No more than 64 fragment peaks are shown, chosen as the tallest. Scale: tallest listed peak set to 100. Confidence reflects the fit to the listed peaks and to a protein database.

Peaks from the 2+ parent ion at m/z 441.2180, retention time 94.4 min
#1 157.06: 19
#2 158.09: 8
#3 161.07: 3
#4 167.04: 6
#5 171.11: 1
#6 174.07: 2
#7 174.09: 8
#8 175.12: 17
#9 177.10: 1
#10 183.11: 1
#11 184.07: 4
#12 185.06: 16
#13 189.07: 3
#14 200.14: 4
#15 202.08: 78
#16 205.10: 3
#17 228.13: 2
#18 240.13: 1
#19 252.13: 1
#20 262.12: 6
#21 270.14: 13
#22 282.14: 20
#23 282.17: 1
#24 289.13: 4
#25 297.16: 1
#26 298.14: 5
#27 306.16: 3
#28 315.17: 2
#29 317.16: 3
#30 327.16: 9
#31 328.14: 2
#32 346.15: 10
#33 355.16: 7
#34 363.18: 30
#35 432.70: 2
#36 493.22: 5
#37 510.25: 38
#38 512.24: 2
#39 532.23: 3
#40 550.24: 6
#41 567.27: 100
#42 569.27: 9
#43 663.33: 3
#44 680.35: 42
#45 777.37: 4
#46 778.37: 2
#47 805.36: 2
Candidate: SNLGFGMR (0.50) / SNIGFGMR (0.50)
Neutral mass: 880.421 Da
Marked peaks (top candidate): 175.12 = y1, 306.16 = y2, 363.18 = y3, 510.25 = y4, 567.27 = y5, 680.35 = y6, 202.08 = b2, 315.17 = b3, 158.09 = y1-NH3, 289.13 = y2-NH3, 346.15 = y3-NH3, 493.22 = y4-NH3, 550.24 = y5-NH3, 663.33 = y6-NH3, 777.37 = y7-NH3, 184.07 = b2-H2O, 185.06 = b2-NH3, 297.16 = b3-H2O, 298.14 = b3-NH3, 355.16 = b4-NH3, 174.09 = a2, 432.70 = p-NH3²⁺, 161.07 = int(GM-CO), 171.11 = int(LG), 177.10 = int(GF-CO), 189.07 = int(GM), 200.14 = int(NL-CO), 205.10 = int(GF), 228.13 = int(NL), 262.12 = int(GFG)

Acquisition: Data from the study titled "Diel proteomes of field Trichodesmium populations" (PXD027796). Enzyme: trypsin. Spectrometer: Q Exactive HF.